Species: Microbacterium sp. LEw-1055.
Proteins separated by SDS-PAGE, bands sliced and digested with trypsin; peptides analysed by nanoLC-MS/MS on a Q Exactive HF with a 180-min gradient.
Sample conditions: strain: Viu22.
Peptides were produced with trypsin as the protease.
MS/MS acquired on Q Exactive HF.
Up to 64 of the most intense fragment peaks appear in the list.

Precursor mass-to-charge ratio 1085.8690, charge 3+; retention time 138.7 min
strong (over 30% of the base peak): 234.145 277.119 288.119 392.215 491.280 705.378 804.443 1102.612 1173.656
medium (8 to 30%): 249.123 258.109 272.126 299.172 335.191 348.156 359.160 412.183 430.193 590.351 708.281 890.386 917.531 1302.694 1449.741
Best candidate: TADAADYSLGQELTVDGVFEAGQLVDVVGTSK
Confidence in the match: 0.99
Formula: C141H223N35O53
Mass error: +0.7 ppm
Intensity explained: 100%
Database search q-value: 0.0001
Precursor neutral mass: 3254.585 Da
Stretches of unproven order: T1-D3, D6-Y7, S8-V18, G22-Q23, S31-K32
Assigned peaks: 234.145 y2, 249.123 int. FE-CO, 258.109 int. QE, 272.126 int. VDG, 277.119 int. FE, 288.119 b3, 299.172 int. LGQ, 335.191 y3, 348.156 int. FEA, 359.160 b4, 392.215 y4, 412.183 b5-H2O, 430.193 b5, 491.280 y5, 590.351 y6, 705.378 y7, 708.281 b7, 804.443 y8, 890.386 b9-H2O, 917.531 y9, 1102.612 y11, 1173.656 y12, 1302.694 y13, 1449.741 y14